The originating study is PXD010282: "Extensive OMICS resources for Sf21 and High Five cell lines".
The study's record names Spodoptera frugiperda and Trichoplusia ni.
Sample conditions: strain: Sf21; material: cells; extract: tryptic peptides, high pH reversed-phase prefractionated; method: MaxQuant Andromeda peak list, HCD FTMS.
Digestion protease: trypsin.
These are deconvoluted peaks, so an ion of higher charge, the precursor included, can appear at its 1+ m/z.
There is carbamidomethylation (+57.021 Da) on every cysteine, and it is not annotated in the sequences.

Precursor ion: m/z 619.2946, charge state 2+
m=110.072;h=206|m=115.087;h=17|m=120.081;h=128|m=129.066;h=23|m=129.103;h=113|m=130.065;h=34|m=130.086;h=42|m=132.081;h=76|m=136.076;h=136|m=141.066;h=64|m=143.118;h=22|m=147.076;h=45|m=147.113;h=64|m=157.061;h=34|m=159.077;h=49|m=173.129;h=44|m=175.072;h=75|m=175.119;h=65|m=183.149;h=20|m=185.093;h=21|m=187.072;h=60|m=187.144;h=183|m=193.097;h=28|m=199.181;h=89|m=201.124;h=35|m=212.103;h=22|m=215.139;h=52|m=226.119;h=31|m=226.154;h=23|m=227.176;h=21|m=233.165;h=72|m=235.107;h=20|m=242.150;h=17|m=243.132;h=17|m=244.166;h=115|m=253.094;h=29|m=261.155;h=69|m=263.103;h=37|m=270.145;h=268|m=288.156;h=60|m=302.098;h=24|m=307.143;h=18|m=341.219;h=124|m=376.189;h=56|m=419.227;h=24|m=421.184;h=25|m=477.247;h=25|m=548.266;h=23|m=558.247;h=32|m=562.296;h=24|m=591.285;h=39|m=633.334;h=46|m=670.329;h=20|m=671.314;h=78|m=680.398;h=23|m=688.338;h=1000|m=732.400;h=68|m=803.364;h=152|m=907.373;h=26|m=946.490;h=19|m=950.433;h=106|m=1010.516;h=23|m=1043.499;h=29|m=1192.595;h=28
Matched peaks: imm. F 120.08, a2 147.08, b2-H2O 157.06, internal SL-CO 173.13, b2 175.07, y1 175.12, internal SL 201.12, internal PN 212.10, internal FD-CO 235.11, internal FD 263.10, b3-H2O 270.15, b3 288.16, internal LFD 376.19, y4 477.25, y5 591.29, y6-H2O 670.33, y6-NH3 671.31, y6 688.34, y7 803.36, y8 950.43
Potential peptides: {"SSLFDPNTNSR": 0.99}
Precursor error: +0.9 ppm; Intensity explained: 51%; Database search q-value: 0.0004; Stretches of unproven order: T8-S10